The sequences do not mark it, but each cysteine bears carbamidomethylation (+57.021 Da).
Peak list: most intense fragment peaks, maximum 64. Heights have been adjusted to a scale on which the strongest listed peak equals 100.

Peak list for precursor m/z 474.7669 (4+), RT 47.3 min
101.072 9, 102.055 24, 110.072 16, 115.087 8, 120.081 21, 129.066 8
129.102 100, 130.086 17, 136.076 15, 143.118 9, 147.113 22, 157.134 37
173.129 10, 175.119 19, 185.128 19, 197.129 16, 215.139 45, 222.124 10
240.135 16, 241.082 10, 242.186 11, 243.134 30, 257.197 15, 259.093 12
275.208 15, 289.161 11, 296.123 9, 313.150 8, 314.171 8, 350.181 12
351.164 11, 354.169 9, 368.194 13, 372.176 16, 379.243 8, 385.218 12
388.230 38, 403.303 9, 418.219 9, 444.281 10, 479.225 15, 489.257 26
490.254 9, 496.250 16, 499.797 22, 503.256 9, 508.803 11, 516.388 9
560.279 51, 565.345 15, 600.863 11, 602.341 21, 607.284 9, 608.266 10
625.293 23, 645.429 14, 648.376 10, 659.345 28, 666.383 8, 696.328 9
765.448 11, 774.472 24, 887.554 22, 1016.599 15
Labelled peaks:
147.113  y1 +K
275.208  y2 +K
403.303  y3 +K
516.388  y4 +L
645.429  y5 +E
774.472  y6 +E
887.554  y7 +L
444.281  y7 2+
1016.599  y8 +E
508.803  y8 2+
565.345  y9 2+ +L
600.863  y10 2+ +A
240.135  b2 +[-17.0265]-QK
368.194  b3 +Q
496.250  b4 +Q
625.293  b5 +E
313.150  b5 2+
696.328  b6 +A
129.102  y1-H2O
130.086  y1-NH3
257.197  y2-H2O
499.797  y8-H2O 2+
222.124  b2-H2O
350.181  b3-H2O
351.164  b3-NH3
479.225  b4-NH3
607.284  b5-H2O
608.266  b5-NH3
314.171  int ALE
354.169  int ELE-H2O
372.176  int ELE
385.218  int KQQ
101.072  Q immonium
102.055  E immonium
What it could be:
#1 [-17.0265]-QKQQEAALELEELKKK (near certain, 99%)
Mods: cyclisation to pyroglutamate on the N-terminus
Explained intensity: 51%
Cleavages seen: 14 of 15
Taxon: Homo sapiens
Measured neutral mass: 1895.038 Da
Order taken from the database: Q1-K2

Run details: The sample analysed here came from Homo sapiens. Conditions of this sample: material: primary fibroblasts; treatment: untreated control; extract: nuclear protein fraction; method: LC-MS/MS Q Exactive, data-dependent, label-free. Protease used: trypsin. Precursors were fragmented using HCD.